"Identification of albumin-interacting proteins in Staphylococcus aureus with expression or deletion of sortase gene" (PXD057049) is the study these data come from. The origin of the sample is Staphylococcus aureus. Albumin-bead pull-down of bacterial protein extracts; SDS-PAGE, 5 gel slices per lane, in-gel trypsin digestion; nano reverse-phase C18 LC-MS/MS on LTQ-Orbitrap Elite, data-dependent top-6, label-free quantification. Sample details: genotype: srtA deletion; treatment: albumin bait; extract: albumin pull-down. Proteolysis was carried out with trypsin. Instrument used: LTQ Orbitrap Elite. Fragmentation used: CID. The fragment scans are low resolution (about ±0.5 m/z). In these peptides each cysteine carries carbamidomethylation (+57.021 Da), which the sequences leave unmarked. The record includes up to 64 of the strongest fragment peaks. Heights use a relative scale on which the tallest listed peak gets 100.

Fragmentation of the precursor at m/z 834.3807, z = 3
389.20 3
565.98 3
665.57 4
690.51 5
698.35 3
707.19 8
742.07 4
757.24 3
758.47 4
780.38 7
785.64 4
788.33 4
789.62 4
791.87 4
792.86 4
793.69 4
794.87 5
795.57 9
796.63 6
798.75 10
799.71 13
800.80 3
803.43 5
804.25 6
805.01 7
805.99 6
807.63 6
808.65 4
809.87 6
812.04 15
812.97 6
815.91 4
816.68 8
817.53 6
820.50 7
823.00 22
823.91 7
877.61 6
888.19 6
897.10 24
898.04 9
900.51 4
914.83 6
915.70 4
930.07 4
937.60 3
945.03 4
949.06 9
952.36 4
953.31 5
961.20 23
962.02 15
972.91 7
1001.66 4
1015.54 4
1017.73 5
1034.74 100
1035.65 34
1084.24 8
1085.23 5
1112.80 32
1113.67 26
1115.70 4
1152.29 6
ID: YNGVFQE(me)CCQAEDKGACLLPK, probability 30%; YNGVFQECCQAEDK(me)GACLLPK, probability 30%; YNGVFQECCQAED(me)KGACLLPK, probability 15%; YNGVFQECCQAE(me)DKGACLLPK, probability 10%
The doubt is over which residue is modified.
Annotation for the leading candidate: 565.98 is y10++; 758.47 is y7; 799.71 is b13-H2O++ or b13-NH3++; 897.10 is y15++; 961.20 is y16++; 1001.66 is y9; 1034.74 is y17++; 1112.80 is y19++